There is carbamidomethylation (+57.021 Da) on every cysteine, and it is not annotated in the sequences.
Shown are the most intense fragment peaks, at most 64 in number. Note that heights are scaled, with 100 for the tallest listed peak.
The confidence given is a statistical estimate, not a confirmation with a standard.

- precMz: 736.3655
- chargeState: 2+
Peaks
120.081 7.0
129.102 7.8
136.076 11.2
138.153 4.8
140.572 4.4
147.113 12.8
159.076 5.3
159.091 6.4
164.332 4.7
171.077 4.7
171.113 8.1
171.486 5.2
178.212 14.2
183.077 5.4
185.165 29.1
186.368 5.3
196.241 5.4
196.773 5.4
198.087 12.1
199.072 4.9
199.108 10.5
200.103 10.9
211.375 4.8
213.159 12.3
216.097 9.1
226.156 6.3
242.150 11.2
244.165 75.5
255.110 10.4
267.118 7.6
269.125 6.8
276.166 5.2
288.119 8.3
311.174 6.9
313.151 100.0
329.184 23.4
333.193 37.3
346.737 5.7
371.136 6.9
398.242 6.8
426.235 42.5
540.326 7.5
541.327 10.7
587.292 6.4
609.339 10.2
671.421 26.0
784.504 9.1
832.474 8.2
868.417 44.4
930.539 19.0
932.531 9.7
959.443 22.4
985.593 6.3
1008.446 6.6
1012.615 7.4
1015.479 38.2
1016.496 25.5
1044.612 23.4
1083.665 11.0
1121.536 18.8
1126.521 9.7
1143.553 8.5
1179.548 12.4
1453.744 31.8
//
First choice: QSLQFGSDYLWK, almost certain
PTMs: none; Matched intensity: 30%; Backbone bonds with an ion: 7 of 11; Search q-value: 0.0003; Neutral mass: 1470.716 Da; Residues the ladder does not order: Q1-S2, G6-D8, Y9-L10
Fragment ions: 147.113 -> y1, 333.193 -> y2, 609.339 -> y4, 868.417 -> y7, 1015.479 -> y8, 1143.553 -> y9, 216.097 -> b2, 329.184 -> b3, 129.102 -> y1-18, 1126.521 -> y9-17, 198.087 -> b2-18, 199.072 -> b2-17, 311.174 -> b3-18, 587.292 -> b5-17, 1008.446 -> b9-18, 1121.536 -> b10-18, 120.081 -> imm(F), 136.076 -> imm(Y), 159.091 -> imm(W)

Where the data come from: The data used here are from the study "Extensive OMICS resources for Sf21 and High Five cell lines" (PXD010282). Species in the dataset: Spodoptera frugiperda and Trichoplusia ni. Sample conditions: strain: High Five; material: cells; extract: tryptic peptides, high pH reversed-phase prefractionated; method: MaxQuant Andromeda peak list, HCD FTMS. Digestion enzyme: trypsin. Fragments with a clear isotope pattern were recalculated as singly charged ions.